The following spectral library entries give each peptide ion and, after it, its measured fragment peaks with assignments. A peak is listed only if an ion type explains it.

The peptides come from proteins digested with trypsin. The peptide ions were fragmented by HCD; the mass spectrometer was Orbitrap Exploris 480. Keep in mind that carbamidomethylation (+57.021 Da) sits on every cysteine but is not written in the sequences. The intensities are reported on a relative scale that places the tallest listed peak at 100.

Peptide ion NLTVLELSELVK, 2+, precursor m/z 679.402
200.14:100 a2+; 930.55:55 y8+
311.17:52 b3-H2O+; 228.13:44 b2+
1130.67:41 y10+; 817.47:28 y7+
1029.62:27 y9+; 688.42:19 y6+
183.11:17 internal-TV-H2O; 575.34:16 y5+
329.18:15 b3+; 410.24:15 b4-H2O+
173.13:13 internal-TV-CO; 330.17:11 internal-ELS
443.25:11 internal-TVLE; 147.11:10 y1+
488.31:9 y4+; 201.12:9 internal-TV
359.27:9 y3+; 243.13:8 internal-LE
312.15:8 b3-NH3+; 246.18:8 y2+
211.11:7 b2-NH3+; 296.20:7 internal-LTV-H2O
653.35:5 b6-NH3+; 459.21:5 internal-ELSE
342.20:4 internal-VLE; 356.22:4 internal-LEL
130.09:4 y1-NH3+; 215.14:4 internal-LT
429.23:4 internal-SELV; 213.16:3 internal-VL
129.10:3 y1-H2O+; 524.31:3 b5-NH3+
766.44:3 b7-NH3+; 799.46:3 y7-H2O+
455.28:3 internal-VLEL; 314.21:3 internal-LTV
185.16:3 internal-VL-CO; 428.25:3 b4+
217.08:2 internal-SE
Confidence: 0.99

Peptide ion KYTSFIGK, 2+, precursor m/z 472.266
129.10:100 y1-H2O+; 204.13:44 y2+
652.37:38 y6+; 815.43:37 y7+
317.22:18 y3+; 147.11:17 y1+
318.14:13 internal-TSF-H2O; 336.16:12 internal-TSF
130.09:12 y1-NH3+; 551.32:11 y5+
186.12:11 y2-H2O+; 463.75:11 parent-NH3++
627.31:9 b5+; 136.08:9 immonium Y
120.08:9 immonium F; 334.14:7 internal-YTS-H2O
464.29:7 y4+; 797.42:7 b7+
499.22:5 internal-YTSF; 292.17:5 b2+
275.14:5 b2-NH3+; 449.24:5 internal-TSFI
609.30:4 b5-H2O+; 274.16:4 b2-H2O+
599.32:4 a5+; 187.11:3 y2-NH3+
265.12:3 internal-YT; 712.40:3 a6+
610.29:3 b5-NH3+; 235.11:3 internal-SF
352.15:3 internal-YTS; 264.17:3 a2+
634.36:3 y6-H2O+; 740.40:3 b6+
393.21:2 b3+; 233.17:2 internal-FI-CO
348.19:2 internal-SFI; 480.25:2 b4+
723.38:2 b6-NH3+; 722.39:2 b6-H2O+
237.12:1 internal-YT-CO; 779.41:1 b7-H2O+
376.19:1 b3-NH3+; 261.16:1 internal-FI
Confidence: 0.99